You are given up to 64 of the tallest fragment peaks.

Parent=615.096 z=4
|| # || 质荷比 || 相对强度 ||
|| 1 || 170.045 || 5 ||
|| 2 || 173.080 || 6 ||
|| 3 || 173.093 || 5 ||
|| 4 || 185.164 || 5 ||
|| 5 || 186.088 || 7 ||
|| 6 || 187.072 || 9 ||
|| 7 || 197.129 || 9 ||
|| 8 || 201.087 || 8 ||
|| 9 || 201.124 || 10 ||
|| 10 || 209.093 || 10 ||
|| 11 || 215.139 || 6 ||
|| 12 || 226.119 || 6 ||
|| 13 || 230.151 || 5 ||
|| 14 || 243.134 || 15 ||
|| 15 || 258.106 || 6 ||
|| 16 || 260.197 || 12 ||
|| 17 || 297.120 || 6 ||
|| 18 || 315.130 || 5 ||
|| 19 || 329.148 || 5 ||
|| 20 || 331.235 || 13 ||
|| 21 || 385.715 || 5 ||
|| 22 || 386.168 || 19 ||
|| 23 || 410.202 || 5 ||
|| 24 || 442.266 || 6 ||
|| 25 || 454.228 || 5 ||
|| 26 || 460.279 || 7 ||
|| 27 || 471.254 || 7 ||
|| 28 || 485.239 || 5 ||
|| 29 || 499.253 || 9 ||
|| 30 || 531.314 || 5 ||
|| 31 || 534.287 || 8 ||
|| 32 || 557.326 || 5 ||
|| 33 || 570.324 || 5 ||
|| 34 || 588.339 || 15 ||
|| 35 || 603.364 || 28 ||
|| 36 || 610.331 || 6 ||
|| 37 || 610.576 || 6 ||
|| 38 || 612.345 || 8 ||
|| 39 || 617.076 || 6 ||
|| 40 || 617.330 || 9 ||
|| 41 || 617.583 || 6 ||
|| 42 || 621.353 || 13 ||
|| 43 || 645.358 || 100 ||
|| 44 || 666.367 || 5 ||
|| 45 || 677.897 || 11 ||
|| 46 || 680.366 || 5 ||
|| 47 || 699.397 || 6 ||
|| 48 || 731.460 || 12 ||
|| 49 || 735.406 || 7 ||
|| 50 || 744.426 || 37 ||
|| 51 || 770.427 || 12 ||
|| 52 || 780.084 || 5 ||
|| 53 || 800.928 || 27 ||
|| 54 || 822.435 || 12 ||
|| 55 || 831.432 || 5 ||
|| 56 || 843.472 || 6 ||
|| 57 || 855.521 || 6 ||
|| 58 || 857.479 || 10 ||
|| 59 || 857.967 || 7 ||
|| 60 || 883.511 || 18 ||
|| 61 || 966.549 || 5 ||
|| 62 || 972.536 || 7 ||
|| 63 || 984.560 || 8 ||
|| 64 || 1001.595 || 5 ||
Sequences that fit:
  NKTRQAAITKELMDIVGGAEALK (confidence 99%)
Modifications: none; Formula: C105H185N31O34S; Explained intensity: 64%; Organism: Nitrospira moscoviensis; Precursor neutral mass: 2456.355 Da; Residues the ladder does not order: N1-A6, K10-E11, L22-K23
Fragment annotation: internal AE-CO = 173.093 | internal GGA = 186.088 | internal IT-H2O = 197.129 | internal AE = 201.087 | internal IT = 215.139 | b(2)-NH3 = 226.119 | internal KT = 230.151 | internal EL = 243.134 | internal GAE = 258.106 | y(2) = 260.197 | internal GGAE = 315.130 | internal GAEA = 329.148 | y(3) = 331.235 | b(7)^2+ = 385.715 | y(4)-H2O = 442.266 | y(4) = 460.279 | y(5) = 531.314 | b(14)^3+ = 534.287 | y(6)-H2O = 570.324 | y(6) = 588.339 | b(11)-H2O^2+ = 612.345 | b(11)^2+ = 621.353 | y(7) = 645.358 | b(12)^2+ = 677.897 | b(6) = 699.397 | y(8) = 744.426 | b(7) = 770.427 | b(14)^2+ = 800.928 | a(8) = 855.521 | b(15)^2+ = 857.479 | b(8) = 883.511 | b(9)-H2O = 966.549 | y(10) = 972.536 | b(9) = 984.560

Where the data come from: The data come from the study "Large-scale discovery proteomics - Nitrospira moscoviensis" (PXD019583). The sample is from Nitrospira moscoviensis. Conditions of this sample: strain: M-1; genome: NZ_CP011801.1; material: cells; medium: NOB mineral salts medium with nitrite; setting: membrane bioreactor, steady state; extract: membrane protein fraction (DDM solubilised). Peptides were produced with chymotrypsin as the protease. For these measurements the instrument was Q Exactive.